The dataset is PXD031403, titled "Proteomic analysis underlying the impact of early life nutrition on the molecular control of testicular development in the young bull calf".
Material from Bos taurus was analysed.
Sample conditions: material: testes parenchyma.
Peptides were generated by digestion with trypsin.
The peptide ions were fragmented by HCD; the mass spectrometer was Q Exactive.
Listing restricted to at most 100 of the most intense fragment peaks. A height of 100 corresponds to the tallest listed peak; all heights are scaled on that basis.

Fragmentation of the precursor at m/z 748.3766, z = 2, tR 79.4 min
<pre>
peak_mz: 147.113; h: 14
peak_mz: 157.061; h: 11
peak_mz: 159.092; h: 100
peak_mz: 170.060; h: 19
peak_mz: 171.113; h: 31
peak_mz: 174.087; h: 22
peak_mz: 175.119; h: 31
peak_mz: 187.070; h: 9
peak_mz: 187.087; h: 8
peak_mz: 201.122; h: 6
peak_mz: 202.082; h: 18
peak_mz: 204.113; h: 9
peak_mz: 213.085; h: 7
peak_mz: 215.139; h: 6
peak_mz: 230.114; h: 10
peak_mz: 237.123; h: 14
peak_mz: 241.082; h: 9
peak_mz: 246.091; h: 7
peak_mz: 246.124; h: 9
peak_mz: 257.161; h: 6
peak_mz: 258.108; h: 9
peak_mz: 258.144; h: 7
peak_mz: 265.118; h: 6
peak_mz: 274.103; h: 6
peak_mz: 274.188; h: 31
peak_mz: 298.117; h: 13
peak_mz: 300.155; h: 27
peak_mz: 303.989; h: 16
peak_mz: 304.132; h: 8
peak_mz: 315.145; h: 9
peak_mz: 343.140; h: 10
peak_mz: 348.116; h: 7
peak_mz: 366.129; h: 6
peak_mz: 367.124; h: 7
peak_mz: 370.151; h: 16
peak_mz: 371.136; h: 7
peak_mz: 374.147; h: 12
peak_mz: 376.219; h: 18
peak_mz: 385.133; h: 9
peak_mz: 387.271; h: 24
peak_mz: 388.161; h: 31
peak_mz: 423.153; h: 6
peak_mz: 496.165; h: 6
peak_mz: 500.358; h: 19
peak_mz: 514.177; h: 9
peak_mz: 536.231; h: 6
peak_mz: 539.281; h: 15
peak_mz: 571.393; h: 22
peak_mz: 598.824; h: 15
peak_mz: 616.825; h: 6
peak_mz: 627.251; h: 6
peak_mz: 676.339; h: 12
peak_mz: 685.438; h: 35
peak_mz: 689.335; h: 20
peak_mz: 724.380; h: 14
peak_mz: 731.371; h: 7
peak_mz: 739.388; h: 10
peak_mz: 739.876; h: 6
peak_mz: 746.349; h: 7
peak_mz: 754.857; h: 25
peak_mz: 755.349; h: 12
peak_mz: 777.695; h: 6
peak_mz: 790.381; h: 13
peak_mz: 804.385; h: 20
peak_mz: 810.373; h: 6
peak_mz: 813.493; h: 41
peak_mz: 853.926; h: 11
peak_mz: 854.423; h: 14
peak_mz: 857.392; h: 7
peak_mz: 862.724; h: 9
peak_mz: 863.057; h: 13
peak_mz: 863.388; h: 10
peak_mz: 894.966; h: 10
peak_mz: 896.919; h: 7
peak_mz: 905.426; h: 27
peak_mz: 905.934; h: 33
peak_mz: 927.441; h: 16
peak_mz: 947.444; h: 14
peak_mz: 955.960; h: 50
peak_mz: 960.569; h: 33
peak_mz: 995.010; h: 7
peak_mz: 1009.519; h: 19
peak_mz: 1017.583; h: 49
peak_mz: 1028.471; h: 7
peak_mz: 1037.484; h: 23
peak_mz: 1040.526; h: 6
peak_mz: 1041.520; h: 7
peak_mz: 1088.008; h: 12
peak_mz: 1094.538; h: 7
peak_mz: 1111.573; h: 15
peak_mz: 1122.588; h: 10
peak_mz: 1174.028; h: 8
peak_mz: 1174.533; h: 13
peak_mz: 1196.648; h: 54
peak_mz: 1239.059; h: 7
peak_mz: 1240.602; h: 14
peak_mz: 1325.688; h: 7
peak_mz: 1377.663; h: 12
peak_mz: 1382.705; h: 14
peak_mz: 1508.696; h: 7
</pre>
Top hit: MNQLTEELYNLK
Probability: 0.90
Theoretical neutral mass: 1494.7388 Da; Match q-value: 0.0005; From protein: A-kinase anchoring protein 9 (AKAP9, A0A3Q1MK49); Protein positions: 2565-2576; Taxon: Bos taurus; Order taken from the database: M1-N2, T5-L11
Fragment ions: y1 at 147.113, b2 at 246.091, b3 at 374.147, y10-18^2 at 616.825, y8 at 1009.519